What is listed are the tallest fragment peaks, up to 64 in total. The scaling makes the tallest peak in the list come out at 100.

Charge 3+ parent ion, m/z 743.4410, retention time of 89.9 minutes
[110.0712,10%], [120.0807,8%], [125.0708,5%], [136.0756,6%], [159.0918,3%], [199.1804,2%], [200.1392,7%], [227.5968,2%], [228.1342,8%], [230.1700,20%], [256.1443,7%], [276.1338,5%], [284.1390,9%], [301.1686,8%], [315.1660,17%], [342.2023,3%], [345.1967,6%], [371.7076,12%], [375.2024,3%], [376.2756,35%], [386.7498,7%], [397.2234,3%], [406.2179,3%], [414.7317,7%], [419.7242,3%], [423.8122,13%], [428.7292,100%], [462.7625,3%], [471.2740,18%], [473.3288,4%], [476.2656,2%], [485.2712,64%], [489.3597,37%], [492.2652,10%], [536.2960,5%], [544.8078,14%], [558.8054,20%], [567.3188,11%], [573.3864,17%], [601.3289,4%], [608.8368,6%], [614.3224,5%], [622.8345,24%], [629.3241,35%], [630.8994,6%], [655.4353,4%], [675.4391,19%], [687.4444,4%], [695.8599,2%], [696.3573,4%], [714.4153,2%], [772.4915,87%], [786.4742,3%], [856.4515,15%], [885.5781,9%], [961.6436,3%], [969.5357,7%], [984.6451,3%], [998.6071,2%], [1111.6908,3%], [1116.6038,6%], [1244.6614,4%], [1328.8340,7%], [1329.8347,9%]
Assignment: [TMT6plex]-DFHINLFQVLPWLK[TMT6plex] (0.99)
Modified residues: a TMT 6/10/11-plex tag on the N-terminus and a TMT 6/10/11-plex tag on K14
Formula: C104[13C]8H168N22[15N]2O23
Error: +4.0 ppm
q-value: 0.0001
Observed mass: 2227.301 Da
Ion assignments:
[110.0712,10%] = imm H, [120.0807,8%] = imm F, [125.0708,5%] = unknown, [136.0756,6%] = unknown, [159.0918,3%] = imm W, [199.1804,2%] = unknown, [200.1392,7%] = internal IN-CO, [227.5968,2%] = unknown, [228.1342,8%] = internal IN, [230.1700,20%] = tag ion, [256.1443,7%] = internal PW-CO, [276.1338,5%] = internal FQ, [284.1390,9%] = internal PW, [301.1686,8%] = unknown, [315.1660,17%] = b3^2+, [342.2023,3%] = unknown, [345.1967,6%] = b1, [371.7076,12%] = b4^2+, [375.2024,3%] = internal NLF, [376.2756,35%] = y1, [386.7498,7%] = y4^2+, [397.2234,3%] = internal LPW, [406.2179,3%] = unknown, [414.7317,7%] = unknown, [419.7242,3%] = b5-H2O^2+, [423.8122,13%] = unknown, [428.7292,100%] = b5^2+, [462.7625,3%] = unknown, [471.2740,18%] = unknown, [473.3288,4%] = unknown, [476.2656,2%] = b6-H2O^2+, [485.2712,64%] = b6^2+, [489.3597,37%] = y2, [492.2652,10%] = b2, [536.2960,5%] = unknown, [544.8078,14%] = unknown, [558.8054,20%] = b7^2+, [567.3188,11%] = unknown, [573.3864,17%] = unknown, [601.3289,4%] = a3, [608.8368,6%] = unknown, [614.3224,5%] = b8-NH3^2+, [622.8345,24%] = b8^2+, [629.3241,35%] = b3, [630.8994,6%] = unknown, [655.4353,4%] = unknown, [675.4391,19%] = y3, [687.4444,4%] = unknown, [695.8599,2%] = unknown, [696.3573,4%] = unknown, [714.4153,2%] = unknown, [772.4915,87%] = y4, [786.4742,3%] = unknown, [856.4515,15%] = b5, [885.5781,9%] = y5, [961.6436,3%] = unknown, [969.5357,7%] = b6, [984.6451,3%] = y6, [998.6071,2%] = unknown, [1111.6908,3%] = unknown, [1116.6038,6%] = b7, [1244.6614,4%] = b8, [1328.8340,7%] = unknown, [1329.8347,9%] = unknown

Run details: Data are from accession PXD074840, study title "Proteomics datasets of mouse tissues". Organism(s): Mus musculus. Tissue-resolved proteome and N-glycoproteome atlas of adult male and female C57BL/6N mice across many tissues. Each tissue was analysed as a TMT 11-plex set of five males and five females plus a pooled reference. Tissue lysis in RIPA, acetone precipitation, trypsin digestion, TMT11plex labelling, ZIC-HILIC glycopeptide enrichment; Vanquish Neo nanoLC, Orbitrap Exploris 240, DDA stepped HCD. Experimental condition: strain: C57BL/6N; sex: male and female mixed in TMT set. Enzyme used for proteolysis: trypsin. The mass spectrometer used was Orbitrap Exploris 240, with HCD as the fragmentation method.